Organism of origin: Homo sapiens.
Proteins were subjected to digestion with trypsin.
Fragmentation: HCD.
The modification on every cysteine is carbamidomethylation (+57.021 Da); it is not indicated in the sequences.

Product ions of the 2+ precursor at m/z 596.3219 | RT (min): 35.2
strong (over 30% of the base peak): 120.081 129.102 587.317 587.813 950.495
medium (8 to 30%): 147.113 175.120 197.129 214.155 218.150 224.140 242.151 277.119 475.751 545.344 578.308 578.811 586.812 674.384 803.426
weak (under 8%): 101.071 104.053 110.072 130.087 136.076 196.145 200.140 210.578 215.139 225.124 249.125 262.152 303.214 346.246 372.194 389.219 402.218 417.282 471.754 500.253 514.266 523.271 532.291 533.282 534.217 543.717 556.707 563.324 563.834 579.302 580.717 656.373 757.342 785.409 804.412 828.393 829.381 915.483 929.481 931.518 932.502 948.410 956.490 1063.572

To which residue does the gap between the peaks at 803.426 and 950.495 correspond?
A gap of 147.069 fits phenylalanine (F), residue mass 147.068.

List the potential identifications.
* QLFEEQAKAK [very high]

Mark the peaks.
precursor-NH3 2+ = 587.813, precursor-H2O 2+ = 587.317, y8 = 950.495, immonium F = 120.081, y1-H2O = 129.102, a2 = 214.155, y7 = 803.426, y6 = 674.384, y8 2+ = 475.751, y1 = 147.113, y2 = 218.150, b2 = 242.151, int FE = 277.119, b2-H2O = 224.140, y5 = 545.344, y1-NH3 = 130.087, y4 = 417.282, b3-NH3 = 372.194, y3 = 346.246, b9-H2O 2+ = 514.266, b7-H2O = 828.393, y2-H2O = 200.140, y9 2+ = 532.291, b8-H2O = 956.490, y9 = 1063.572, b2-NH3 = 225.124, y7-H2O = 785.409, b3 = 389.219, a1 = 101.071, y7 2+ = 402.218, int FE-CO = 249.125, y6-H2O = 656.373, b4-H2O = 500.253, b6-H2O = 757.342, b7-NH3 = 829.381, b9 2+ = 523.271, int FEEQ = 534.217

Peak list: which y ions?
y1, y2, y3, y4, y5, y6, y7, y8 and y9.